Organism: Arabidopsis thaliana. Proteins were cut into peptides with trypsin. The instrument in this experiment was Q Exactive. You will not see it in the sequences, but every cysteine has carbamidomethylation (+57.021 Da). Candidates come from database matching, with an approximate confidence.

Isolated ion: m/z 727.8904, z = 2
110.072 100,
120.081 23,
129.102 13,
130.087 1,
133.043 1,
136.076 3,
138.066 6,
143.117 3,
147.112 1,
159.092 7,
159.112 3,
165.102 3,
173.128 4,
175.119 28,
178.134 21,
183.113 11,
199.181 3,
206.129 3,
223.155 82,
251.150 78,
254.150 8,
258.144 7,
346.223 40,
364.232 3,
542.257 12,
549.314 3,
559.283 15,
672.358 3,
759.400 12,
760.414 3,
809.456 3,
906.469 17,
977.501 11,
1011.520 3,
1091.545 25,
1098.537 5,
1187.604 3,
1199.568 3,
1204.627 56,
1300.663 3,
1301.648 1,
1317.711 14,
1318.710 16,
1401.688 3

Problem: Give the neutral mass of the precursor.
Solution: A neutral mass of 1453.766 Da follows from (m/z − 1.00728) × 2.

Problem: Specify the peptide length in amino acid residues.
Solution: 13 residues.

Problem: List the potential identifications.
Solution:
1. HLLNAFSLPASER - 0.99

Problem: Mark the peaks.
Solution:
175.12  y1
559.28  y5
672.36  y6
759.40  y7
906.47  y8
977.50  y9
1091.55  y10
1204.63  y11
1317.71  y12
251.15  b2
364.23  b3
549.31  b5
542.26  y5-NH3
1187.60  y11-NH3
346.22  b3-H2O
223.16  a2
110.07  immonium H
120.08  immonium F
1318.71  y12+i

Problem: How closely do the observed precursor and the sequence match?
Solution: The expected m/z is 727.8912, making the error -1.0 ppm.

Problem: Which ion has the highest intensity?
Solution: At m/z 110.072 the ion is immonium H, which denotes the immonium ion of histidine.

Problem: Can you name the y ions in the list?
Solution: y1, y5, y6, y7, y8, y9, y10, y11 and y12.

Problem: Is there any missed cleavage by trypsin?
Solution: Count: 0.